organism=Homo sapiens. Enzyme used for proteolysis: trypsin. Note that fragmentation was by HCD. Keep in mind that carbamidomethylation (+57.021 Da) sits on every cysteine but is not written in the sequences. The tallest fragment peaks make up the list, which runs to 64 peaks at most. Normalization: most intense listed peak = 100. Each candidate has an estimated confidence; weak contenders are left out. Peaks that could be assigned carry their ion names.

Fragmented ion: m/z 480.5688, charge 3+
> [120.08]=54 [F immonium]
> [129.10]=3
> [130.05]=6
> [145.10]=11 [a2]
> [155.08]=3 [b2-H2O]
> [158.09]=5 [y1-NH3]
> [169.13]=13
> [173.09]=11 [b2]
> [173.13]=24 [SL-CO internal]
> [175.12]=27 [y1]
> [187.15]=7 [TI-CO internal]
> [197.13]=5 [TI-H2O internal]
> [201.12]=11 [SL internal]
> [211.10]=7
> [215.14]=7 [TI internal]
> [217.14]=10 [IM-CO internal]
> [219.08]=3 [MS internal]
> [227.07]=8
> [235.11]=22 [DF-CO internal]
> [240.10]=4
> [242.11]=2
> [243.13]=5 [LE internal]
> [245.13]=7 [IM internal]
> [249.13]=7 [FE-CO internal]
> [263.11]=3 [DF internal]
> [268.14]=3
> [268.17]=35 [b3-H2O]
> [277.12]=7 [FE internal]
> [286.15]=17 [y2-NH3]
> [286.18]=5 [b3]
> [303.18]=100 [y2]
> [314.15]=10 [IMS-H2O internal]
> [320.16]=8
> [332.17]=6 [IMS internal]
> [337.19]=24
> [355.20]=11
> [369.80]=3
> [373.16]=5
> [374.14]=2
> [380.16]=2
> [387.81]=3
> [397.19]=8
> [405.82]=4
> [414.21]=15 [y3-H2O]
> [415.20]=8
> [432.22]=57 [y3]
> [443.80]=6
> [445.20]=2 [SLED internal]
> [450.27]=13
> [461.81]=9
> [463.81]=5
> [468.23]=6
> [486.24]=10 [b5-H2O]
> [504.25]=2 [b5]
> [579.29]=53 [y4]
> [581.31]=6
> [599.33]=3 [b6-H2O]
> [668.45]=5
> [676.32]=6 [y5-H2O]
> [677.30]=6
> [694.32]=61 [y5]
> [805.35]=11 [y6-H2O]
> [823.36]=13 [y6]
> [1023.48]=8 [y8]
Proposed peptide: ATIMSLEDFEQR
Estimated probability: 0.99
Molecular formula: C61H98N16O22S | Calculated mass: 1438.6762 Da | Precursor error: +5.8 ppm | Source protein: Nuclear distribution protein nudE homolog 1 (NDE1, Q9NXR1) | Residues: 130-141 | Protein's organism: Homo sapiens | Measured neutral mass: 1438.685 Da | Order taken from the database: A1-T2